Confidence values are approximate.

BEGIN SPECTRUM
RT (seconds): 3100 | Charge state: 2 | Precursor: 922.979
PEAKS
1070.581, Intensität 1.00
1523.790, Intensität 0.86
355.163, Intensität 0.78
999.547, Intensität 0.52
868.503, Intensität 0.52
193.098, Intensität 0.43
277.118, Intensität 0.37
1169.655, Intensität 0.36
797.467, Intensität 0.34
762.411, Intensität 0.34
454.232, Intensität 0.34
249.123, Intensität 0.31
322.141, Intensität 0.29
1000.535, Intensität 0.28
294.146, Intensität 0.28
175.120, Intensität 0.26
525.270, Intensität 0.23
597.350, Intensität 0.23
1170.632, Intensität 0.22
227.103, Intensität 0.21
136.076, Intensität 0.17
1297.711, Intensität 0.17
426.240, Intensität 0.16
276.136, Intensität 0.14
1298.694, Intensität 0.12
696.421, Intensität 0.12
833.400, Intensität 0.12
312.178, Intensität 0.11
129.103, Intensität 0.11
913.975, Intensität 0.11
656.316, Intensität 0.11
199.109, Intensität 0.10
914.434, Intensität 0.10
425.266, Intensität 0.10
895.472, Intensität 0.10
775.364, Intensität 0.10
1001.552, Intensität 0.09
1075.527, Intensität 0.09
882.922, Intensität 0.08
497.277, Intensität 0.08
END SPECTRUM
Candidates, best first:
  [+57.0215]-YTPEQVAMATVTALHR, probability 65%
  something else, probability 35%
Precursor neutral mass: 1843.943 Da
Fragment assignments:
175.120 y1
312.178 y2
425.266 y3
597.350 y5
696.421 y6
797.467 y7
868.503 y8
999.547 y9
1070.581 y10
1169.655 y11
1297.711 y12
1523.790 y14
762.411 y14²⁺
322.141 b2
775.364 b6
426.240 y8-NH3²⁺
193.098 a1
294.146 a2
913.975 prec-H2O²⁺
199.109 TP internal
227.103 PE internal
355.163 PEQ internal
454.232 PEQV internal
525.270 PEQVA internal
136.076 Y immonium

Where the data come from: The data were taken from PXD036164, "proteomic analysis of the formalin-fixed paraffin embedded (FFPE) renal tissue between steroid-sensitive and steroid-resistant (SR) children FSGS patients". Taxonomy: Homo sapiens. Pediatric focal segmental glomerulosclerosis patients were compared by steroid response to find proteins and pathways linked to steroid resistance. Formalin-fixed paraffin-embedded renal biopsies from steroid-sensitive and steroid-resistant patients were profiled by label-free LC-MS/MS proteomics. Sample details: material: kidney biopsy, formalin-fixed paraffin-embedded; clinical group: focal segmental glomerulosclerosis (children). The digesting enzyme was trypsin. Spectra were recorded on Q Exactive HF using HCD fragmentation.